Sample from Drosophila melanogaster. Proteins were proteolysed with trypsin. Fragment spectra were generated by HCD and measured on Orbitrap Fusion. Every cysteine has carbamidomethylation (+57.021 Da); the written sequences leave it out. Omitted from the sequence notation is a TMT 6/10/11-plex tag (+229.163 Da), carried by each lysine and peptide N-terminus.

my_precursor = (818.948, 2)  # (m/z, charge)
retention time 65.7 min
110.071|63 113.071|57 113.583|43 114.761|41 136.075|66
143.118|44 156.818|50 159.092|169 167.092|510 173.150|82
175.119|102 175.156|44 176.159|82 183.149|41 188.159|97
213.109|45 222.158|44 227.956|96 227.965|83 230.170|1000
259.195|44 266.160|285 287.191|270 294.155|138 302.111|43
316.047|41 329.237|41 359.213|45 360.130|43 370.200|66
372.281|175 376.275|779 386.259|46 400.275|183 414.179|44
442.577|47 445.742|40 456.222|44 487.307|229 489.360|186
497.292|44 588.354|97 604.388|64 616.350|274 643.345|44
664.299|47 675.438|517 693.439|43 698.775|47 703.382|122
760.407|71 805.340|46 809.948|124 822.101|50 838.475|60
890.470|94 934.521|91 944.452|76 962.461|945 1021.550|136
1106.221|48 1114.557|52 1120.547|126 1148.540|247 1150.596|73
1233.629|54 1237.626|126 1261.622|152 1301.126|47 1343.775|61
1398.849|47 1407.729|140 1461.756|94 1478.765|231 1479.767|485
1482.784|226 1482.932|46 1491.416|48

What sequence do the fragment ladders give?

The neutral mass is 1635.881 Da for the 2+ precursor at m/z 818.948.

y ions, from the C-terminus, starting at water plus a proton (19.018):
y1 376.275: +357.257 = K(+229.16)
y2 489.360: +113.085 = L/I
y3 675.438: +186.078 = W
y? 934.521: +259.083 = tentatively C(+57.02) + V, or M + Q, order unknown
y? 1021.550: +87.029 = S
y? 1150.596: +129.046 = E
y? 1237.626: +87.030 = S
The whole peptide (MH+) lies 399.26 above the last y ion, matching tentatively A + V, or G + L/I, after taking off the terminal +229.16, order unknown

b series from the N-terminal end, starting value H+ (1.007):
b1 287.191: +286.184 = G with the terminal +229.16
b2 400.275: +113.084 = L/I
b3 487.307: +87.032 = S
b4 616.350: +129.043 = E
b5 703.382: +87.032 = S
b6 760.407: +57.025 = G
b8 962.461: +202.054 = tentatively D + S, order unknown
b9 1148.540: +186.079 = W
b10 1261.622: +113.082 = L/I
Taking water and the last b ion from MH+ leaves 357.26 = K(+229.16)

These singly charged ions give only part of the sequence: GLSESG(202.054 Da)WLK. Read L as L or I.

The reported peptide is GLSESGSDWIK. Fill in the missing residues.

- SD: calculated 202.059, observed 202.054
Its calculated mass is 1635.887 Da, and the precursor gives 1635.881.

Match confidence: high
Ion assignments: imm(W) at 159.092, tag ion at 230.170, a1 at 259.195, b1 at 287.191, int DW at 302.111, a2 at 372.281, y1 at 376.275, b2 at 400.275, b3 at 487.307, y2 at 489.360, a4 at 588.354, b4 at 616.350, y3 at 675.438, b5 at 703.382, b6 at 760.407, parent-H2O(2+) at 809.948, y6 at 934.521, b8-H2O at 944.452, b8 at 962.461, y7 at 1021.550, a9 at 1120.547, b9 at 1148.540, y8 at 1150.596, a10 at 1233.629, y9 at 1237.626, b10 at 1261.622